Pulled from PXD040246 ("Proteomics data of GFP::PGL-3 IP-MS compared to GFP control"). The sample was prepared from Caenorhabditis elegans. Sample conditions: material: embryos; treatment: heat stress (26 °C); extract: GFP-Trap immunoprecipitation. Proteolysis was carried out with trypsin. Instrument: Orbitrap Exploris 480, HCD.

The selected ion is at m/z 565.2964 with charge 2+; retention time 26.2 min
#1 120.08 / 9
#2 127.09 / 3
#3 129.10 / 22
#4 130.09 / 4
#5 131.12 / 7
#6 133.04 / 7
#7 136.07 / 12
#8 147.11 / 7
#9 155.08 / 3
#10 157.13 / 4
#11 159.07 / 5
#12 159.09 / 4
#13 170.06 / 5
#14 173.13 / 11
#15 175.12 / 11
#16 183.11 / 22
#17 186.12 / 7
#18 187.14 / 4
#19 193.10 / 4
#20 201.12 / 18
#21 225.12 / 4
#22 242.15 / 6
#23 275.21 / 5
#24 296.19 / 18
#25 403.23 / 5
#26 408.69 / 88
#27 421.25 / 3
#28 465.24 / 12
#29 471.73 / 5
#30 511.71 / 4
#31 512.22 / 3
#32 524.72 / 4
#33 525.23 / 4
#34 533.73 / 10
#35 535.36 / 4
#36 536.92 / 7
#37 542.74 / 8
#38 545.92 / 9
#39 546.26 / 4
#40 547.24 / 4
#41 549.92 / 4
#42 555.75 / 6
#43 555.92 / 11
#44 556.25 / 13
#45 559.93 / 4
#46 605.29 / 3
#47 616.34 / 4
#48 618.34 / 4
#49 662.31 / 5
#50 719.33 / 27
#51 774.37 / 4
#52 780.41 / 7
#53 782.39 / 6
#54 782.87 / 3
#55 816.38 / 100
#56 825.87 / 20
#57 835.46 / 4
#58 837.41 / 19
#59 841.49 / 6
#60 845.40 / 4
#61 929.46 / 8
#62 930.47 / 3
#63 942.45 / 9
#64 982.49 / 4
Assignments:
175.12,y1 +R
403.23,y3 +VE
605.29,y5 +SD
662.31,y6 +G
719.33,y7 +G
816.38,y8 +P
408.69,y8^2
929.46,y9 +L
465.24,y9^2
201.12,b2 +VT
183.11,b2-18
296.19,b3-18
173.13,a2
127.09,int(PG-28)
155.08,int(PG)
Interpretation: VTLPGGSDVER
Conf.: very high, 99%
Formula: C47H80N14O18
Precursor mass error: +0.7 ppm
Backbone bonds with an ion: 7 of 10
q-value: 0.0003
From protein: ANK_REP_REGION domain-containing protein (CELE_R31.2, Q22015)
Position in protein: 200-210
Organism: Caenorhabditis elegans
Precursor neutral mass: 1128.578 Da
Residues the ladder does not order: V1-T2, S7-D8, V9-E10